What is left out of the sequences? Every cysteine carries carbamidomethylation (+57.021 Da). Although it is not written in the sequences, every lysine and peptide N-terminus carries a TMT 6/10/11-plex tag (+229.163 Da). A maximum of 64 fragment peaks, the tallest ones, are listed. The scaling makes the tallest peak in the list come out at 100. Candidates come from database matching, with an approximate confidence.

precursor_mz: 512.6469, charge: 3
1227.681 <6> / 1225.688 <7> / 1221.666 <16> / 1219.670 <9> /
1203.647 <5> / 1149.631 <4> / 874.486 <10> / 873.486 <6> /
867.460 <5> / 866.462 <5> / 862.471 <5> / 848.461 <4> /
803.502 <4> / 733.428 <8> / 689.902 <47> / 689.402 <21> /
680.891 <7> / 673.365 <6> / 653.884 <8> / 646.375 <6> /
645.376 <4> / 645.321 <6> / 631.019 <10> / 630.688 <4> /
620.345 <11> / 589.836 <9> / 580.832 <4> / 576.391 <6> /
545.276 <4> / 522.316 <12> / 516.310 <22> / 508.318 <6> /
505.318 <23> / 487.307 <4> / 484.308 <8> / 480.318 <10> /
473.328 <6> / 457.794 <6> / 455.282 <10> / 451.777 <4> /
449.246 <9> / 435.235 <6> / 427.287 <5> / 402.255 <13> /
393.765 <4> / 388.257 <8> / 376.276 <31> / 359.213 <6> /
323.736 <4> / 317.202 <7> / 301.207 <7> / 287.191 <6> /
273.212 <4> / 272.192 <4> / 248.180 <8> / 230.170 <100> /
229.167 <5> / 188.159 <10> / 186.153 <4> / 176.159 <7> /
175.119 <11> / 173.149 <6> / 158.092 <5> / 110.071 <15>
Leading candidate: SKELDEK - 50%; SKEIDEK - 50%
Neutral mass: 1534.919 Da
Annotated peaks for the leading candidate: cleaved tag (230.17), b1 (317.20), y1 (376.28), b3^2 (402.26), y2-18 (487.31), y2 (505.32), b5^2 (516.31), b6^2 (580.83), y3 (620.35), y4 (733.43), b3 (803.50), y5 (862.47)

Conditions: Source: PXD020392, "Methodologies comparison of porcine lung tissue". The sample was taken from Sus scrofa domesticus. Experimental condition: material: lung tissue; tmt mix: control and hydrogen sulfide inhalation lung samples; fraction: fraction 4. Digestion enzyme: trypsin. Spectra from Orbitrap Fusion Lumos, fragmentation method HCD.